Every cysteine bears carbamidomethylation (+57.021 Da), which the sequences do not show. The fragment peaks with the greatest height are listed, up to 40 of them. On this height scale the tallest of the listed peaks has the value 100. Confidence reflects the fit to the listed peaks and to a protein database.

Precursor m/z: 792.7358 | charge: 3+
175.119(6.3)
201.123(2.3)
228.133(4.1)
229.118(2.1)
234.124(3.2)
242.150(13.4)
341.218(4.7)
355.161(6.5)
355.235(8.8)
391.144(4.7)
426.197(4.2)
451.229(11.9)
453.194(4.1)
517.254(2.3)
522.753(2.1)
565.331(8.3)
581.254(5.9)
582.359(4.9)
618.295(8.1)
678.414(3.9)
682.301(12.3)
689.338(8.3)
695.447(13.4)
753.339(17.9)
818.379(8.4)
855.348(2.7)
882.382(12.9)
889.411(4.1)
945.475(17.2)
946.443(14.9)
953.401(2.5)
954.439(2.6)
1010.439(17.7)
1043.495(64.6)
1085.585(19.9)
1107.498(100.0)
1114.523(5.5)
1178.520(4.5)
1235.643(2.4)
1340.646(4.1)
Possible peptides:
1) LQLLNISSTDIAPGAEATQMM[Oxidation]R (toss-up)
2) LQLLNISSTDIAPGAEATQM[Oxidation]MR (toss-up)
Positional isomers that this scan does not fully resolve.
Peak annotations under the best match: 1107.498 y10; 1043.495 y10-CH4SO; 1085.585 b10; 753.339 y6; 1010.439 y9; 946.443 y9-CH4SO; 242.150 b2; 695.447 b6; 882.382 y7; 682.301 y5; 355.235 b3; 818.379 y7-CH4SO; 689.338 y6-CH4SO; 565.331 b5-NH3; 355.161 int. PGAE; 175.119 y1; 581.254 y4; 582.359 b5; 391.144 int. SSTD; 341.218 int. LLN; 1178.520 y11; 426.197 int. PGAEA; 228.133 int. LN; 453.194 y3; 889.411 y17-NH3^2; 678.414 b6-NH3; 517.254 y4-CH4SO; 201.123 int. IS; 229.118 int. DI

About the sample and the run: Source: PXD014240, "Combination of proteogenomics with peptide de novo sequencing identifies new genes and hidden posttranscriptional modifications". Sample origin: Sordaria macrospora. Experimental condition: strain: R19027 (wild type); genotype: wild type; genome: PRJNA391581; material: mycelium; time: 7 days; medium: BMM liquid medium; method: trypsin digestion, pH 8. Peptides were generated by digestion with trypsin.